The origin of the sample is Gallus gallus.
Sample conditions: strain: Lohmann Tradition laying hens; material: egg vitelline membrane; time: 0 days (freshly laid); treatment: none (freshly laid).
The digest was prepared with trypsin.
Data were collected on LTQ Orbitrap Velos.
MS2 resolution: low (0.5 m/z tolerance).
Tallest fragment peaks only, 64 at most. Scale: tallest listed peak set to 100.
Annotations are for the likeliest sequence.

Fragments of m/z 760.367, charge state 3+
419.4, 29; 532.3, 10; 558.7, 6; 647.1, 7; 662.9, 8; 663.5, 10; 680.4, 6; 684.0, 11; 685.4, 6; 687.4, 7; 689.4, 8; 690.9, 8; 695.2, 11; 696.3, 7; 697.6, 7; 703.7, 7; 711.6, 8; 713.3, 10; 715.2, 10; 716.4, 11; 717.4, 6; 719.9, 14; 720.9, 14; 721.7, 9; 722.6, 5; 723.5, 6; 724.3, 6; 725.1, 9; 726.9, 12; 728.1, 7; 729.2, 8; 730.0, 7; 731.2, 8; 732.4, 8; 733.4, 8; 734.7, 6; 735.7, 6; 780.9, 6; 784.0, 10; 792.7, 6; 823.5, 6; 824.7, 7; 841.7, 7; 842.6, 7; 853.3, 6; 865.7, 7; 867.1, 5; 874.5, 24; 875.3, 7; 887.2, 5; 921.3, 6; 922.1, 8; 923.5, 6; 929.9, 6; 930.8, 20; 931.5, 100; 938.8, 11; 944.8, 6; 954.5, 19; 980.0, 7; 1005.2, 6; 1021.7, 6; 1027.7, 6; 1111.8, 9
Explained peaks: 419.4 y3, 874.5 b16^2, 954.5 b9, 719.9 y12^2, 695.2 y5 or b6-18, 663.5 y11^2, 532.3 y4, 713.3 b6, 784.0 y14^2 or b15-18^2, 1111.8 y19^2
Possible peptides:
1) GTIYDYGALTIDGDEYIPFR (very likely, 90%)
PTMs: none | Intensity explained: 23% | Bond coverage: 6 of 19 | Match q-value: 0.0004 | Taxon: Gallus gallus | Observed mass: 2278.079 Da | Residues whose order the peaks leave open: T2-Y6, G7-A8, T10-Y16, P18-R20